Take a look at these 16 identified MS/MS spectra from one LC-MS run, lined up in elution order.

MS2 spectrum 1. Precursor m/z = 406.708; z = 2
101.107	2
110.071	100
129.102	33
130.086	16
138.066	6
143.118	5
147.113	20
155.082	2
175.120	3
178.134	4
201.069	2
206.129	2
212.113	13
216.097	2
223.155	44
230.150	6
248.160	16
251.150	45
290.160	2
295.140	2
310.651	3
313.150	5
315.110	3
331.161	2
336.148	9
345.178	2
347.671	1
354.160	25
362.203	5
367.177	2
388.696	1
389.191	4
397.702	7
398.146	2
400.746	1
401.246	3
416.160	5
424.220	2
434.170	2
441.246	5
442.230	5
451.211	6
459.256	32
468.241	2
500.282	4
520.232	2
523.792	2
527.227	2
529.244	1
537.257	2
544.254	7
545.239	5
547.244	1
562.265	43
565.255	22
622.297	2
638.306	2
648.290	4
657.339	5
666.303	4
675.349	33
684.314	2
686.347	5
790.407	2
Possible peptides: {"HLCPNTK": "near certain"}
Bonds covered: 6 of 6
Protein's organism: Akkermansia muciniphila
Explained peaks: 147.113 y1, 248.160 y2, 362.203 y3, 459.256 y4, 562.265 y5, 675.349 y6, 251.150 b2, 354.160 b3, 451.211 b4, 565.255 b5, 666.303 b6, 129.102 y1-H2O, 130.086 y1-NH3, 230.150 y2-H2O, 345.178 y3-NH3, 441.246 y4-H2O, 442.230 y4-NH3, 544.254 y5-H2O, 545.239 y5-NH3, 657.339 y6-H2O, 336.148 b3-H2O, 547.244 b5-H2O, 648.290 b6-H2O, 223.155 a2, 537.257 a5, 638.306 a6, 397.702 precursor-H2O 2+, 201.069 int. CP, 216.097 int. NT, 295.140 int. PNT-H2O, 313.150 int. PNT, 315.110 int. CPN, 416.160 int. CPNT, 101.107 imm K, 110.071 imm H

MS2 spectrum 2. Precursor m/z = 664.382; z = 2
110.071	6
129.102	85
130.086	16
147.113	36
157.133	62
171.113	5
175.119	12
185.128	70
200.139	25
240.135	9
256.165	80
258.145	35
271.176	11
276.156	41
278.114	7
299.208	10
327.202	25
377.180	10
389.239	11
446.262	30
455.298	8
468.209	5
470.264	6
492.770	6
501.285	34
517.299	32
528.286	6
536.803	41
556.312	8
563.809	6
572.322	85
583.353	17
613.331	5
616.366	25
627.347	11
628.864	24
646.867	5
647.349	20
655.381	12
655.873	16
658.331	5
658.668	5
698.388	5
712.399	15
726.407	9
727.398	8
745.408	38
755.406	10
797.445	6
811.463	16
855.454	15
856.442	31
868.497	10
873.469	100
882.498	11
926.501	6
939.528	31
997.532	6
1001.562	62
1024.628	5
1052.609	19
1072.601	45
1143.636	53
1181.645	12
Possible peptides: {"ALAAKQEVAGIEK": "near certain"}
Bonds covered: 12 of 12
Protein's organism: Akkermansia muciniphila
Explained peaks: 147.113 y1, 276.156 y2, 389.239 y3, 446.262 y4, 517.299 y5, 616.366 y6, 745.408 y7, 873.469 y8, 1001.562 y9, 501.285 y9 2+, 1072.601 y10, 536.803 y10 2+, 1143.636 y11, 572.322 y11 2+, 628.864 y12 2+, 185.128 b2, 256.165 b3, 327.202 b4, 455.298 b5, 583.353 b6, 712.399 b7, 811.463 b8, 882.498 b9, 939.528 b10, 470.264 b10 2+, 1052.609 b11, 1181.645 b12, 129.102 y1-H2O, 130.086 y1-NH3, 258.145 y2-H2O, 727.398 y7-H2O, 855.454 y8-H2O, 856.442 y8-NH3, 492.770 y9-NH3 2+, 528.286 y10-NH3 2+, 563.809 y11-NH3 2+, 157.133 a2, 299.208 a4, 655.381 precursor-H2O 2+, 655.873 precursor-NH3 2+, 171.113 int. VA, 200.139 int. AK, 271.176 int. AAK

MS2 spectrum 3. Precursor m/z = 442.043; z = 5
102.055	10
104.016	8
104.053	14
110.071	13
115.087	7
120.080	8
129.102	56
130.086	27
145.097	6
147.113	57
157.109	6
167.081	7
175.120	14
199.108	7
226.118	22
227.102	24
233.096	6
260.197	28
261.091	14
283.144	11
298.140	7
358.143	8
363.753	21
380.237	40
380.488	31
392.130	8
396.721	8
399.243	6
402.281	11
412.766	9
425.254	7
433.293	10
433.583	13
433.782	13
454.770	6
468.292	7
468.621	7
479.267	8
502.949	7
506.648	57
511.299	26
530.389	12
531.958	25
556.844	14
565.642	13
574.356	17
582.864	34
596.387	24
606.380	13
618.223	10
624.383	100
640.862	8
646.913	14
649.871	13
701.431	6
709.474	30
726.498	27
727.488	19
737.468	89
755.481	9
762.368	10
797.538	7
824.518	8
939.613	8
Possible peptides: {"EMMPEAPQKPQAAAPVKVKR": "near certain"}
Bonds covered: 11 of 19
Protein's organism: Akkermansia muciniphila
Explained peaks: 175.120 y1, 402.281 y3, 726.498 y6, 363.753 y6 2+, 797.538 y7, 939.613 y9, 582.864 y11 2+, 646.913 y12 2+, 506.648 y14 3+, 261.091 b2, 392.130 b3, 618.223 b5, 157.109 y1-H2O, 709.474 y6-NH3, 574.356 y11-NH3 2+, 102.055 a1, 233.096 a2, 298.140 int. PEA, 358.143 int. MPE, 425.254 int. APQK, 104.053 imm M

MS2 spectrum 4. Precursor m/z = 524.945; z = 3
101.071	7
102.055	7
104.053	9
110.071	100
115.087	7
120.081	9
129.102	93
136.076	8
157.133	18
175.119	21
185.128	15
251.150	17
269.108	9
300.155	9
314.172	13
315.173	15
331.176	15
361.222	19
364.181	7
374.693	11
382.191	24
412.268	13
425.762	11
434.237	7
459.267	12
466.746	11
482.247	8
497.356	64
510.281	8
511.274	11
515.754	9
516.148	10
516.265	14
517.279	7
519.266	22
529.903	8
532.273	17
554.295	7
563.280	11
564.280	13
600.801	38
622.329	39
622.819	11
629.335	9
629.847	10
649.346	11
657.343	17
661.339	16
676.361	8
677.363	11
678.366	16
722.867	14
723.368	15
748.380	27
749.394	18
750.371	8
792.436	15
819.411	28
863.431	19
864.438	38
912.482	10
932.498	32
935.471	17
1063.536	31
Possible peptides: {"KMLHMLASHYVSR": "near certain"}
Bonds covered: 10 of 12
Protein's organism: Akkermansia muciniphila
Explained peaks: 175.119 y1, 361.222 y3, 661.339 y5, 331.176 y5 2+, 748.380 y6, 374.693 y6 2+, 819.411 y7, 932.498 y8, 466.746 y8 2+, 1063.536 y9, 532.273 y9 2+, 600.801 y10 2+, 657.343 y11 2+, 722.867 y12 2+, 482.247 y12 3+, 510.281 b4, 912.482 b8, 516.265 b9-H2O 2+, 519.266 precursor-NH3 3+, 251.150 int. LH, 269.108 int. HM, 382.191 int. MLH, 104.053 imm M, 110.071 imm H, 136.076 imm Y, 723.368 y12 2+ M+1
Another precursor seems to contribute: LADALESTAR [z=2] - 185.128 b2, 300.155 b3, 434.237 y4, 563.280 y5, 676.361 y6

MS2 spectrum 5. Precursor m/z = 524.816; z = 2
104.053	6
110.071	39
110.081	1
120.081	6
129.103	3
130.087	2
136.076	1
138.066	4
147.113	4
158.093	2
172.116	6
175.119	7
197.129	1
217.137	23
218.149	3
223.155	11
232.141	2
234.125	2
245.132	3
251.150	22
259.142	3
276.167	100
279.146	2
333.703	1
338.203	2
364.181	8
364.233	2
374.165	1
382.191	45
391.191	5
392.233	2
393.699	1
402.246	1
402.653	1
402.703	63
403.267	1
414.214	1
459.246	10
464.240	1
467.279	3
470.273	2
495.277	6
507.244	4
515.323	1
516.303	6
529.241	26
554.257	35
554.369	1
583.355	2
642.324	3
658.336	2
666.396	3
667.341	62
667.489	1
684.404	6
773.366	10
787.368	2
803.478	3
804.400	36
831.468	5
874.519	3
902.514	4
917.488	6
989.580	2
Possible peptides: {"RIAEITFAK": "very likely"}
Bonds covered: 5 of 8
Protein's organism: Akkermansia muciniphila
Explained peaks: 147.113 y1, 218.149 y2, 470.273 b4, 583.355 b5, 684.404 b6, 831.468 b7, 902.514 b8, 129.103 y1-H2O, 130.087 y1-NH3, 666.396 b6-H2O, 333.703 b6-H2O 2+, 803.478 a7, 874.519 a8, 516.303 precursor-NH3 2+, 120.081 imm F
Another precursor seems to contribute: MLHLYDTR [z=2] - 175.119 y1, 245.132 b2, 276.167 y2, 382.191 b3, 391.191 y3, 495.277 b4, 554.257 y4, 658.336 b5, 667.341 y5, 773.366 b6, 804.400 y6, 917.488 y7

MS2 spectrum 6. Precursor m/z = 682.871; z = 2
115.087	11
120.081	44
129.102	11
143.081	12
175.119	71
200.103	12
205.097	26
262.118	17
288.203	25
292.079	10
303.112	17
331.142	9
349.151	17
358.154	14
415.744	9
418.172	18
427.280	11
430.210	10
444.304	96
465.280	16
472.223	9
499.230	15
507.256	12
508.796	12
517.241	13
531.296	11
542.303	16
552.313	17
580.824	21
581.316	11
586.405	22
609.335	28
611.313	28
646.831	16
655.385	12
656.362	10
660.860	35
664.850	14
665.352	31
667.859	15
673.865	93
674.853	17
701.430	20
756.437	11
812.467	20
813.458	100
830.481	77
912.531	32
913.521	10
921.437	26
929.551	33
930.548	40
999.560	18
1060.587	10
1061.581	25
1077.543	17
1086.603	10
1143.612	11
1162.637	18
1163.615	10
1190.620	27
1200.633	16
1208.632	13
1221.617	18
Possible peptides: {"FGGSSVGTIDRIR": "near certain"}
Bonds covered: 9 of 12
Protein's organism: Akkermansia muciniphila
Explained peaks: 175.119 y1, 288.203 y2, 444.304 y3, 830.481 y7, 415.744 y7 2+, 929.551 y8, 465.280 y8 2+, 508.796 y9 2+, 552.313 y10 2+, 580.824 y11 2+, 609.335 y12 2+, 205.097 b2, 262.118 b3, 349.151 b4, 921.437 b10, 1077.543 b11, 1190.620 b12, 427.280 y3-NH3, 542.303 y4-NH3, 655.385 y5-NH3, 756.437 y6-NH3, 812.467 y7-H2O, 813.458 y7-NH3, 912.531 y8-NH3, 999.560 y9-NH3, 1086.603 y10-NH3, 1143.612 y11-NH3, 1200.633 y12-NH3, 331.142 b4-H2O, 418.172 b5-H2O, 517.241 b6-H2O, 673.865 precursor-H2O 2+, 120.081 imm F
Another precursor seems to contribute: AAGCMVEDGKILR [z=2] - 143.081 b2, 200.103 b3, 303.112 b4, 586.405 y5, 701.430 y6, 1060.587 y9

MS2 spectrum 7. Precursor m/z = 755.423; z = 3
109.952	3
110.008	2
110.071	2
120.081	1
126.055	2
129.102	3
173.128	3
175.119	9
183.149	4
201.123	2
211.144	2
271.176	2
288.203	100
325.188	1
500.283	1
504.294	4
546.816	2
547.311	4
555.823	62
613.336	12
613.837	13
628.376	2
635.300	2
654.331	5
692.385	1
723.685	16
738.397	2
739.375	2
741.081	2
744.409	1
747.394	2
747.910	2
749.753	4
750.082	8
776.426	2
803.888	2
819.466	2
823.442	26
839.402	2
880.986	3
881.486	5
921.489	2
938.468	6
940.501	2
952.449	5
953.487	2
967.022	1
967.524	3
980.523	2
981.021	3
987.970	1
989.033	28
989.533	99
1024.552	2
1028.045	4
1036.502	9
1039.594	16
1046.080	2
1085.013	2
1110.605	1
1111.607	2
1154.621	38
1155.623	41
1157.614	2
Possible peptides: {"TVFRPLPLDDPTQRKPDIR": "very likely"}
Bonds covered: 8 of 18
Protein's organism: Akkermansia muciniphila
Explained peaks: 175.119 y1, 288.203 y2, 500.283 y4, 628.376 y5, 555.823 y9 2+, 613.336 y10 2+, 880.986 y15 2+, 201.123 b2, 504.294 b4, 1039.594 b9, 1154.621 b10, 989.033 b17 2+, 271.176 y2-NH3, 546.816 y9-H2O 2+, 547.311 y9-NH3 2+, 980.523 b17-NH3 2+, 173.128 a2, 749.753 precursor-NH3 3+, 183.149 int. PL-CO, 211.144 int. PL, 120.081 imm F, 613.837 y10 2+ M+1, 750.082 precursor-NH3 3+ M+1, 881.486 y15 2+ M+1, 981.021 b17-NH3 2+ M+1, 1155.623 b10 M+1

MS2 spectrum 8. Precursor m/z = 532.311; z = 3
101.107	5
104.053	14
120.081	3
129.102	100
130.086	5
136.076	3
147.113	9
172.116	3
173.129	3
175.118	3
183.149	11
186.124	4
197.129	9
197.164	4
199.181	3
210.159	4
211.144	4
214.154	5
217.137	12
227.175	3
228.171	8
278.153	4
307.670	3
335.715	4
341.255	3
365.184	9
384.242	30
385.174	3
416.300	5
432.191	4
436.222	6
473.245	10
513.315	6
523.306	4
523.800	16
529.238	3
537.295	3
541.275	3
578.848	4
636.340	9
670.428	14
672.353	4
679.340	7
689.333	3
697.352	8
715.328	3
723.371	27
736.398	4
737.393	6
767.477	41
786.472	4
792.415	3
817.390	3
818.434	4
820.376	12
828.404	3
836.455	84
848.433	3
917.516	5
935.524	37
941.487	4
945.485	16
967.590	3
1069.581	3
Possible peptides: {"QIADSLSIPPVKAGAK": "very likely"}
Bonds covered: 4 of 15
Protein's organism: Akkermansia muciniphila
Explained peaks: 147.113 y1, 670.428 y7, 335.715 y7 2+, 767.477 y8, 384.242 y8 2+, 967.590 y10, 129.102 y1-H2O, 130.086 y1-NH3, 697.352 b7-H2O, 214.154 a2, 101.107 imm K

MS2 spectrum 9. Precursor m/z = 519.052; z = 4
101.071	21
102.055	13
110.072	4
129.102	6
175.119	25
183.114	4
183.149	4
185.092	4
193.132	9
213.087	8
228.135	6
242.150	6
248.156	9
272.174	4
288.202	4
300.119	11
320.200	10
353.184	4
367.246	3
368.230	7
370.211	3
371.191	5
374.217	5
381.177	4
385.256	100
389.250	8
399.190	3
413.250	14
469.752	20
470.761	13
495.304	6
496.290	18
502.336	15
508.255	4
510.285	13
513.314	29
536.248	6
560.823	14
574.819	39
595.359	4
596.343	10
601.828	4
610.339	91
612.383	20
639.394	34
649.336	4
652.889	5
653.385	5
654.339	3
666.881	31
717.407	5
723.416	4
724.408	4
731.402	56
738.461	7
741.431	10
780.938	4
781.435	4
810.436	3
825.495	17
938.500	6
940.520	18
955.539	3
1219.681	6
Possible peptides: {"LQQHFRQPLAIEVQPLR": "near certain"}
Bonds covered: 13 of 16
Protein's organism: Akkermansia muciniphila
Explained peaks: 175.119 y1, 288.202 y2, 385.256 y3, 193.132 y3 2+, 513.314 y4, 612.383 y5, 741.431 y6, 242.150 b2, 370.211 b3, 654.339 b5, 810.436 b6, 938.500 b7, 469.752 b7 2+, 574.819 b9 2+, 1219.681 b10, 610.339 b10 2+, 666.881 b11 2+, 731.402 b12 2+, 780.938 b13 2+, 367.246 y3-H2O, 368.230 y3-NH3, 495.304 y4-H2O, 496.290 y4-NH3, 595.359 y5-NH3, 723.416 y6-H2O, 353.184 b3-NH3, 601.828 b10-NH3 2+, 228.135 int. VQ, 101.071 imm Q, 102.055 imm E, 110.072 imm H, 781.435 b13 2+ M+1

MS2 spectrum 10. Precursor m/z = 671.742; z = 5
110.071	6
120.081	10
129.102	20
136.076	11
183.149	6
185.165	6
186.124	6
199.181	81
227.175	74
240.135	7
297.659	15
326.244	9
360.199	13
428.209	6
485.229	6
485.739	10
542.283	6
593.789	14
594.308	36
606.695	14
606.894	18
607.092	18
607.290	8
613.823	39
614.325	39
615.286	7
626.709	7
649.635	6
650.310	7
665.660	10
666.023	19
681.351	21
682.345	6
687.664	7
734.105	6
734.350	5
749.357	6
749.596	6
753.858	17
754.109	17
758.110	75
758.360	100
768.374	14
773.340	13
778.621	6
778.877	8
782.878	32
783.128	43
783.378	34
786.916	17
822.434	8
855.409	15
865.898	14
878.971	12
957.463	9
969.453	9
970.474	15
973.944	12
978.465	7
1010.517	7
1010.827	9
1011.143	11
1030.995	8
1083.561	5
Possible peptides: {"LIVPLNMRDGSVICIGKGNEEFNSSSPHGAGR": "very likely"}
Bonds covered: 12 of 31
Protein's organism: Akkermansia muciniphila
Explained peaks: 360.199 y4, 594.308 y6, 297.659 y6 2+, 681.351 y7, 768.374 y8, 855.409 y9, 428.209 y9 2+, 969.453 y10, 485.229 y10 2+, 773.340 y15 2+, 865.898 y17 2+, 973.944 y19 2+, 649.635 y19 3+, 749.357 y22 3+, 606.695 y29 5+, 227.175 b2, 326.244 b3, 199.181 a2, 110.071 imm H, 120.081 imm F, 606.894 y29 5+ M+1, 607.092 y29 5+ M+2, 607.290 y29 5+ M+3

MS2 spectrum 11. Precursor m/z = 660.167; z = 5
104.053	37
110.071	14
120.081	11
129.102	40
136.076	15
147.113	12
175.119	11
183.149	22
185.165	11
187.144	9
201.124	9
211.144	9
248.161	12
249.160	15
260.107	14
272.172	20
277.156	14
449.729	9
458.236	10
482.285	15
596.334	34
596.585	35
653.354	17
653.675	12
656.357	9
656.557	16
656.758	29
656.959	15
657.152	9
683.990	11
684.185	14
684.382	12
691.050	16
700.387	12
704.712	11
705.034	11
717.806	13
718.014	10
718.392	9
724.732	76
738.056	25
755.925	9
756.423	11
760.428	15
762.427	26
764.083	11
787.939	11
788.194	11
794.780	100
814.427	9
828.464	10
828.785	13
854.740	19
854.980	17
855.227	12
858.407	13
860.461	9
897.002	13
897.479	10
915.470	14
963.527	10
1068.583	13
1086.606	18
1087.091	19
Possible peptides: {"MQKVNVNTPITITGRHVEVTDAIREFVTK": "very likely"}
Bonds covered: 11 of 28
Protein's organism: Akkermansia muciniphila
Explained peaks: 147.113 y1, 248.161 y2, 482.285 y8 2+, 653.354 y17 3+, 691.050 y18 3+, 724.732 y19 3+, 762.427 y20 3+, 794.780 y21 3+, 828.464 y22 3+, 260.107 b2, 700.387 b6, 814.427 b7, 915.470 b8, 458.236 b8 2+, 129.102 y1-H2O, 449.729 b8-NH3 2+, 656.557 precursor-H2O 5+, 656.758 precursor-NH3 5+, 183.149 int. PI-CO, 201.124 int. VT, 211.144 int. PI, 104.053 imm M, 110.071 imm H, 120.081 imm F, 656.959 precursor-NH3 5+ M+1

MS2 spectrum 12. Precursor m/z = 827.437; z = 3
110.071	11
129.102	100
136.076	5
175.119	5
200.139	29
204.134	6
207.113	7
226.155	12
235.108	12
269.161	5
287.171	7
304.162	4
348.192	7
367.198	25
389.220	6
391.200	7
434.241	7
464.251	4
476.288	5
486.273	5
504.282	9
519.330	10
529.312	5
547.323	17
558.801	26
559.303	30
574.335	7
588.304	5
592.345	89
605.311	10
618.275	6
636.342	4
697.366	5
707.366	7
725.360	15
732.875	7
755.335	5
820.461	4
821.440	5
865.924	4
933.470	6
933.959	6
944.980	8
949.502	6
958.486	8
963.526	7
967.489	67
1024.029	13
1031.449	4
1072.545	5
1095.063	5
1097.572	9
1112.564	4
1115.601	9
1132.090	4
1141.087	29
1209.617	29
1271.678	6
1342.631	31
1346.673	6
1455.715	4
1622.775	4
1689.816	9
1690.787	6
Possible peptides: {"AKSFLPTIFEHPYEIDPKYGK": "near certain"}
Bonds covered: 14 of 20
Protein's organism: Akkermansia muciniphila
Explained peaks: 204.134 y2, 367.198 y3, 592.345 y5, 707.366 y6, 820.461 y7, 949.502 y8, 1112.564 y9, 1209.617 y10, 605.311 y10 2+, 1346.673 y11, 1622.775 y13, 967.489 y16 2+, 1024.029 y17 2+, 1097.572 y18 2+, 1141.087 y19 2+, 200.139 b2, 287.171 b3, 434.241 b4, 547.323 b5, 1271.678 b11, 636.342 b11 2+, 944.980 b16 2+, 129.102 y1-H2O, 958.486 y16-H2O 2+, 269.161 b3-H2O, 529.312 b5-H2O, 559.303 b10-NH3 2+, 519.330 a5, 207.113 int. SF-CO, 226.155 int. PK, 235.108 int. SF, 348.192 int. SFL, 389.220 int. PKY, 476.288 int. KSFL, 588.304 int. PTIFE, 618.275 int. PYEID, 725.360 int. PTIFEH, 110.071 imm H, 136.076 imm Y

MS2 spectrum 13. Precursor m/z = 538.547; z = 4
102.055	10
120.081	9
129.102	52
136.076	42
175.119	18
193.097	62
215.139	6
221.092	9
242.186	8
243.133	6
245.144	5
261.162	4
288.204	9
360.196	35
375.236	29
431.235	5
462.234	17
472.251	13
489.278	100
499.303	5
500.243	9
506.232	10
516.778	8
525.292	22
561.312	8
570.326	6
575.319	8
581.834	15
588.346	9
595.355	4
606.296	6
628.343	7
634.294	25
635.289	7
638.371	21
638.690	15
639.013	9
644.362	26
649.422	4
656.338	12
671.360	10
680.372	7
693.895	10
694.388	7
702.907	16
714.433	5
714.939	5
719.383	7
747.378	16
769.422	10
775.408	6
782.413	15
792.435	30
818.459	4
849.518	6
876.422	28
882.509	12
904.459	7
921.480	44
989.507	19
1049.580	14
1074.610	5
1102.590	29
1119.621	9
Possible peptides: {"GYERQIEILKEFGVNSIR": "near certain"}
Bonds covered: 14 of 17
Protein's organism: Akkermansia muciniphila
Explained peaks: 175.119 y1, 288.204 y2, 375.236 y3, 489.278 y4, 245.144 y4 2+, 588.346 y5, 792.435 y7, 921.480 y8, 1049.580 y9, 525.292 y9 2+, 581.834 y10 2+, 638.371 y11 2+, 644.362 y16 3+, 221.092 b2, 506.232 b4, 634.294 b5, 747.378 b6, 876.422 b7, 989.507 b8, 1102.590 b9, 680.372 b11 2+, 782.413 b13 2+, 472.251 y4-NH3, 628.343 y6-NH3, 775.408 y7-NH3, 904.459 y8-NH3, 516.778 y9-NH3 2+, 693.895 y12-H2O 2+, 694.388 y12-NH3 2+, 671.360 b11-H2O 2+, 193.097 a2, 606.296 a5, 719.383 a6, 215.139 int. IE-CO, 242.186 int. LK, 243.133 int. IE, 462.234 int. KEFG, 102.055 imm E, 120.081 imm F, 136.076 imm Y

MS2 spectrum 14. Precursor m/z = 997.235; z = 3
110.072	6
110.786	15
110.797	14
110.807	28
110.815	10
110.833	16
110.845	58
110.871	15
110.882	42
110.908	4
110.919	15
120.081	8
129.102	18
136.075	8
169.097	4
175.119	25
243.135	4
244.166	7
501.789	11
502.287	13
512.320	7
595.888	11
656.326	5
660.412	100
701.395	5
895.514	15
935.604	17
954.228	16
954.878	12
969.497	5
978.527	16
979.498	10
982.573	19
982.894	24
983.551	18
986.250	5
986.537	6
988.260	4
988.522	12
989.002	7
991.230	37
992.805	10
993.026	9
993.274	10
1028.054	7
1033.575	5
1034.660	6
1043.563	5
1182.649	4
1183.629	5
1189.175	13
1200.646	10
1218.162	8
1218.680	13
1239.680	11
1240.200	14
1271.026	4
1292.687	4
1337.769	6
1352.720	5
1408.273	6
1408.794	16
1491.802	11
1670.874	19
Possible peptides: {"ELLRTPTLFELQGGDERVPVIAPAVIR": "very likely"}
Bonds covered: 12 of 26
Protein's organism: Akkermansia muciniphila
Explained peaks: 175.119 y1, 935.604 y9, 1034.660 y10, 595.888 y11 2+, 660.412 y12 2+, 895.514 y17 2+, 1033.575 y19 2+, 1189.175 y22 2+, 1239.680 y23 2+, 243.135 b2, 512.320 b4, 1200.646 b10, 1670.874 b15, 978.527 b17 2+, 1028.054 b18 2+, 1182.649 b21 2+, 1218.162 b22 2+, 1408.273 b26 2+, 1183.629 b10-NH3, 969.497 b17-H2O 2+, 991.230 precursor-H2O 3+, 120.081 imm F

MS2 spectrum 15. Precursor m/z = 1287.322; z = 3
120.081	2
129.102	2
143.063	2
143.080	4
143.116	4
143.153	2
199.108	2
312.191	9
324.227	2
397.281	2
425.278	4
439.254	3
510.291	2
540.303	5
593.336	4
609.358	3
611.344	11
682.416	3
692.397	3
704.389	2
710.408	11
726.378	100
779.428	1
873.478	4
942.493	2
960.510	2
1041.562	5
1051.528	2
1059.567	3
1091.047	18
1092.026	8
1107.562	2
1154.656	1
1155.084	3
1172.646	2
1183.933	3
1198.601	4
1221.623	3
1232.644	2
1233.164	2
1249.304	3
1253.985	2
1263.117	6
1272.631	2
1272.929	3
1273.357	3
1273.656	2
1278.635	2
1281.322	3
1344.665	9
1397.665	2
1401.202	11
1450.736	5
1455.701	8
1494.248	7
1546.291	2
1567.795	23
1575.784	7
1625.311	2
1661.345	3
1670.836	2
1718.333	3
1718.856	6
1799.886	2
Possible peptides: {"TPLIDAVYSVLYESKPPMEALAELMTRDPRPELD": "very likely"}
Bonds covered: 15 of 33
Protein's organism: Akkermansia muciniphila
Explained peaks: 726.378 y6, 1091.047 y19 2+, 1155.084 y20 2+, 1198.601 y21 2+, 1263.117 y22 2+, 1344.665 y23 2+, 1401.202 y24 2+, 1450.736 y25 2+, 1494.248 y26 2+, 1575.784 y27 2+, 1625.311 y28 2+, 1718.333 y30 2+, 199.108 b2, 312.191 b3, 425.278 b4, 540.303 b5, 611.344 b6, 710.408 b7, 873.478 b8, 960.510 b9, 1059.567 b10, 1172.646 b11, 1567.795 b28 2+, 593.336 b6-H2O, 692.397 b7-H2O, 942.493 b9-H2O, 1041.562 b10-H2O, 1154.656 b11-H2O, 397.281 a4, 682.416 a7, 1281.322 precursor-H2O 3+, 324.227 int. PLI, 439.254 int. PLID, 510.291 int. PLIDA, 609.358 int. PLIDAV

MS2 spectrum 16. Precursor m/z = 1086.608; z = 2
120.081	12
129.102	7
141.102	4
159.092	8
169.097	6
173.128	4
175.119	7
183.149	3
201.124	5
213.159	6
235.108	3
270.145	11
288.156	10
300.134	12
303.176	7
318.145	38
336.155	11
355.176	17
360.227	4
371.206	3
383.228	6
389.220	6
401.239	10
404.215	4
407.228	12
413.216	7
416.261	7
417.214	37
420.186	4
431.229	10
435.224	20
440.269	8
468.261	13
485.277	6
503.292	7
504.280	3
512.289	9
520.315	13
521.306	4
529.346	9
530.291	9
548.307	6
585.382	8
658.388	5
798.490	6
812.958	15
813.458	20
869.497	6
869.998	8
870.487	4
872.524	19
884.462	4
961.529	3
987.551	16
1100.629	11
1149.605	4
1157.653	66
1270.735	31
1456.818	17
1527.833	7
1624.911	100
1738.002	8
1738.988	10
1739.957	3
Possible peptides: {"FSTVLPAWLGLDTLELLQR": "near certain"}
Bonds covered: 15 of 18
Protein's organism: Akkermansia muciniphila
Explained peaks: 175.119 y1, 303.176 y2, 416.261 y3, 529.346 y4, 658.388 y5, 872.524 y7, 987.551 y8, 1100.629 y9, 1157.653 y10, 1270.735 y11, 1456.818 y12, 1624.911 y14, 812.958 y14 2+, 1738.002 y15, 869.497 y15 2+, 235.108 b2, 336.155 b3, 435.224 b4, 548.307 b5, 318.145 b3-H2O, 417.214 b4-H2O, 884.462 b8-H2O, 407.228 a4, 520.315 a5, 141.102 int. PA-CO, 169.097 int. PA, 173.128 int. TV-CO, 201.124 int. TV, 213.159 int. VL, 270.145 int. STV-H2O, 288.156 int. STV, 355.176 int. PAW, 371.206 int. AWL, 401.239 int. STVL, 468.261 int. LPAW, 120.081 imm F, 159.092 imm W, 813.458 y14 2+ M+1, 869.998 y15 2+ M+1

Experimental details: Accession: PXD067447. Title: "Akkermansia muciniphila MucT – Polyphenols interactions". The sample derives from Akkermansia muciniphila ATCC BAA-835. The sample: strain: MucT (ATCC BAA-835); material: cells; medium: basal medium; treatment: vehicle control; time: 12 h. The protease here was trypsin. Spectra from Orbitrap Exploris 480, fragmentation method HCD.